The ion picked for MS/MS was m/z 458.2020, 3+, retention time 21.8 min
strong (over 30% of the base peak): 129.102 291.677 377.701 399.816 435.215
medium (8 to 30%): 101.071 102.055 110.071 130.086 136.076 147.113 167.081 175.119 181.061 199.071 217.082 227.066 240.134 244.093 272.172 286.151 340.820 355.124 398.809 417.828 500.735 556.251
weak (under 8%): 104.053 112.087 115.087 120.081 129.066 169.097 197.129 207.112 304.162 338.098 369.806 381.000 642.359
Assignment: EDQMDGDGPRPR (prob. 0.99)
Mods: none; Precursor mass error: +0.3 ppm; Intensity explained: 56%; Bond coverage: 6 of 11; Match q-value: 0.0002; Observed mass: 1371.584 Da; Order taken from the database: E1-Q3, G6-D7, G8-R10
Assignments: 175.119: y1 | 272.172: y2 | 291.677: y5 2+ | 377.701: y7 2+ | 435.215: y8 2+ | 500.735: y9 2+ | 556.251: y10-NH3 2+ | 227.066: b2-H2O | 355.124: b3-H2O | 102.055: a1 | 217.082: a2 | 244.093: int(DQ) | 101.071: imm. Q | 104.053: imm. M | 112.087: imm. R-NH3

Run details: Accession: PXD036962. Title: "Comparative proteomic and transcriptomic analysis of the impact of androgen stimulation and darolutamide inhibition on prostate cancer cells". The sample comes from Homo sapiens. Experimental condition: strain: VCaP; material: prostate cancer cell line. Protease for the digest: trypsin. Acquisition details: instrument Q Exactive Plus, fragmentation HCD.